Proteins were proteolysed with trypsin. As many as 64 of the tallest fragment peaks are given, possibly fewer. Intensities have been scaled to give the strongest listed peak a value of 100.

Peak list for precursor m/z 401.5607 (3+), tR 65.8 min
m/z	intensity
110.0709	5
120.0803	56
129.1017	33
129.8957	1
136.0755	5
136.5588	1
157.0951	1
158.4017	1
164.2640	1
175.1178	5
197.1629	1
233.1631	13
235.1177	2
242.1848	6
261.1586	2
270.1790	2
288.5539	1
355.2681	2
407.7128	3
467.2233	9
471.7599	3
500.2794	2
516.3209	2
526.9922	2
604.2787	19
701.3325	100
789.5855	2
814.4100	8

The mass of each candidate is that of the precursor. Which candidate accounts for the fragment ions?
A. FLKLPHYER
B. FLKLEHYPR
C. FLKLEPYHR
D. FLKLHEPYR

The answer is A. Totals of matched b and y ions: 8 for A, 6 for B, 6 for C and 6 for D.

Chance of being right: 0.99
Annotation:
immonium H 110.0709
immonium F 120.0803
immonium Y 136.0755
y1 175.1178
a2 233.1631
PH internal 235.1177
LK internal 242.1848
b2 261.1586
LKL internal 355.2681
y6++ 407.7128
y3 467.2233
y7++ 471.7599
y4 604.2787
y5 701.3325
y6 814.4100